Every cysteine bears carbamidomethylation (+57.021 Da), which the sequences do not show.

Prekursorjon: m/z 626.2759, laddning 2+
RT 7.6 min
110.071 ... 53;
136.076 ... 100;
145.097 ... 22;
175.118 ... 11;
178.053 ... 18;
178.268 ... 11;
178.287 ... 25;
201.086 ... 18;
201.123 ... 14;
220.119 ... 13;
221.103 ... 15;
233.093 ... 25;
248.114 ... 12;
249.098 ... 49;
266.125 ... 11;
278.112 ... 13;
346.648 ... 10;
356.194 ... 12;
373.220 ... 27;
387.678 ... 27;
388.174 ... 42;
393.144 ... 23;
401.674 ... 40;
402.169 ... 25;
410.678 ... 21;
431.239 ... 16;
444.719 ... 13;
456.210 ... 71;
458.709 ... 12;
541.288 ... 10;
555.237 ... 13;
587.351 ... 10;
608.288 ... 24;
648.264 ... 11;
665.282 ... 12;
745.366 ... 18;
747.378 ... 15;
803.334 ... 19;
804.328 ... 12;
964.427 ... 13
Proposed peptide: TADGCCTLPTR
How sure: 90%
Modified residues: only the fixed ones; Formula: C48H82N16O19S2; Monoisotopic mass: 1250.5384 Da; Cleavages seen: 5 of 10; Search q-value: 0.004; From protein: Cysteine-rich motor neuron 1 protein (CRIM1, Q9NZV1); Precursor neutral mass: 1250.537 Da; Specificity: one end was not made by the enzyme; Order not fixed by the main ion series: T1-D3, G4-C5, T7-L8, P9-T10
Matched peaks: 175.12 y1, 373.22 y3, 587.35 y5, 747.38 y6, 964.43 y8, 356.19 y3-17, 145.10 a2

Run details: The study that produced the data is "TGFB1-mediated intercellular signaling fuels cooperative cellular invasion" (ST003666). Source species: Homo sapiens. Sample details: material: conditioned medium; strain: leader subpopulation. Proteolysis: trypsin. Fragment spectra were generated by HCD and measured on Thermo Orbitrap Fusion Lumos Tribrid.